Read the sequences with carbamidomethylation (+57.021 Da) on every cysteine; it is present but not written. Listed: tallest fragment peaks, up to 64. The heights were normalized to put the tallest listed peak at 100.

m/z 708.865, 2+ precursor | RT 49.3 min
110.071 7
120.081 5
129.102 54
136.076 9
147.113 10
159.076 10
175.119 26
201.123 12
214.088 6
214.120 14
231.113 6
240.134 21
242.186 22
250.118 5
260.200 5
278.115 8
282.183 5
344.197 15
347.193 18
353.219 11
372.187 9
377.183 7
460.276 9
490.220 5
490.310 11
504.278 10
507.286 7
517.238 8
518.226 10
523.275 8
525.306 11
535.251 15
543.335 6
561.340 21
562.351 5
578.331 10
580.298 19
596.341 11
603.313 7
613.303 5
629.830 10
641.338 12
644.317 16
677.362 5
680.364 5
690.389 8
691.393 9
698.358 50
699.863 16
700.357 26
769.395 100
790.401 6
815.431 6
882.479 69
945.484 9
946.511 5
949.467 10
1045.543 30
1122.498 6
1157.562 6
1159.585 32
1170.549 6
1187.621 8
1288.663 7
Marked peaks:
ion	m/z
y1	175.119
y4	504.278
y5	641.338
y6	698.358
y7	769.395
y8	882.479
y9	1045.543
y9²⁺	523.275
y10	1159.585
y10²⁺	580.298
y11²⁺	629.830
b2	159.076
b4	372.187
b5	535.251
b3-H2O	240.134
b5-H2O	517.238
b5-NH3	518.226
precursor-H2O²⁺	699.863
precursor-NH3²⁺	700.357
int(TV)	201.123
int(VN)	214.120
int(NY-CO)	250.118
int(NY)	278.115
int(VNY)	377.183
immonium H	110.071
immonium Y	136.076
Best match: GTVNYIAGHTLDR
Confidence in the match: 99%
Modified residues: none
Formula: C61H97N19O20
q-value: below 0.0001
Measured neutral mass: 1415.715 Da
Stretches of unproven order: G1-T2, T10-D12

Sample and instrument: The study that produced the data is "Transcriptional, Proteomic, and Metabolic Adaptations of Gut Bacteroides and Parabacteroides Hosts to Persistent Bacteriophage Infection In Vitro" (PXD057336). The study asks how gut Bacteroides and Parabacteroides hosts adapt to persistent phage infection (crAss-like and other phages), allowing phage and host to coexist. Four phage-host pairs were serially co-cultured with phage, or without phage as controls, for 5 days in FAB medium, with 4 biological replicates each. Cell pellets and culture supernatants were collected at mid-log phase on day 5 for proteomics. Digestion of the proteins employed trypsin. The fragmentation method was HCD, and the measurements were made on Orbitrap Exploris 480.